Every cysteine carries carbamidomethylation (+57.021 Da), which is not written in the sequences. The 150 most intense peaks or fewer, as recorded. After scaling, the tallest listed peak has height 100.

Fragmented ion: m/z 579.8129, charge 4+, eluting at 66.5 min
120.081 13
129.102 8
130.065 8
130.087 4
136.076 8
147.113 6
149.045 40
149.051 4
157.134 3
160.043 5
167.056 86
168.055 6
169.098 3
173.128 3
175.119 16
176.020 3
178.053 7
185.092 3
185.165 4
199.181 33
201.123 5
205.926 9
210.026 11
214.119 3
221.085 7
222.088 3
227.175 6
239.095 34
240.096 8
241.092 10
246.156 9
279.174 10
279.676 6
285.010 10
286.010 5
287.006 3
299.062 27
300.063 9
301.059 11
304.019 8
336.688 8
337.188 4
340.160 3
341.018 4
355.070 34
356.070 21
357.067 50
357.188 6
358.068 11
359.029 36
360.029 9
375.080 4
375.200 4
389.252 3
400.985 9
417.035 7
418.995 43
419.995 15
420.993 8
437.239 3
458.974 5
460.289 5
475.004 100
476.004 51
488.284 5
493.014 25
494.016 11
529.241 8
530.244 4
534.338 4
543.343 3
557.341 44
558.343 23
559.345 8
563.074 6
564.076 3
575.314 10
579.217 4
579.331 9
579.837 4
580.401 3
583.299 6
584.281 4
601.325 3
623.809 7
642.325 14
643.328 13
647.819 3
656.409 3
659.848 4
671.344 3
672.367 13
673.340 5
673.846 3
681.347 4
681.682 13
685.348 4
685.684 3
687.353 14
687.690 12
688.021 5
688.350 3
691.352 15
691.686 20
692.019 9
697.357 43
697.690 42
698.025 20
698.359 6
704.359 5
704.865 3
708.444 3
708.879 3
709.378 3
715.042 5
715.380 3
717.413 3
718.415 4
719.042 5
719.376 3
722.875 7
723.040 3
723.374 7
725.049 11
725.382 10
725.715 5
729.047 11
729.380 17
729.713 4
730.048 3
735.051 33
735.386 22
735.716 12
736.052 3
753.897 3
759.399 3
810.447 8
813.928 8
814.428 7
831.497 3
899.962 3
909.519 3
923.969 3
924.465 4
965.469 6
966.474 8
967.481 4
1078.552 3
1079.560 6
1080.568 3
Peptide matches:
  LLSRPQDVLEGVVLSPSLEAR, carrying a calcium ion in place of two protons (+37.947 Da) at an undetermined site (confidence 0.90)
Observed mass: 2315.222 Da
Annotated peaks:
- 175.119: y(1)
- 199.181: a(2)
- 227.175: b(2)
- 246.156: y(2)
- 336.688: y(6) 2+
- 337.188: y(6) 2+ 13C
- 357.188: y(3)-H2O
- 375.200: y(3)
- 488.284: y(4)
- 575.314: y(5)
- 623.809: b(11) 2+
- 647.819: y(12) 2+
- 672.367: y(6)
- 673.340: b(12) 2+
- 673.846: b(12) 2+ 13C
- 697.357: y(19) 3+
- 697.690: y(19) 3+ 13C
- 698.025: y(19) 3+ 13C2
- 698.359: y(19) 3+ 13C3
- 704.359: y(13) 2+
- 704.865: y(13) 2+ 13C
- 722.875: b(13) 2+
- 723.374: b(13) 2+ 13C
- 735.051: y(20) 3+
- 735.386: y(20) 3+ 13C
- 735.716: y(20) 3+ 13C2
- 736.052: y(20) 3+ 13C3
- 753.897: y(14) 2+
- 759.399: y(7)
- 810.447: b(7)
- 813.928: b(15)-H2O 2+
- 814.428: b(15)-H2O 2+ 13C
- 909.519: b(8)
- 923.969: y(17) 2+
- 924.465: y(17) 2+ 13C

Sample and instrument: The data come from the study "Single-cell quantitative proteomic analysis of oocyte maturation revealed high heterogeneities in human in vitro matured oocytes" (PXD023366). Organism: Homo sapiens. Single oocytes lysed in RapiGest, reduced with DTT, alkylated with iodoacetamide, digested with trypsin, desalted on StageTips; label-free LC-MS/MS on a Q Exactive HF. Sample conditions: material: oocyte (single cell); time: metaphase II; treatment: in vitro maturation. The digesting enzyme was trypsin. The spectra come from Q Exactive HF, and fragmentation was by HCD.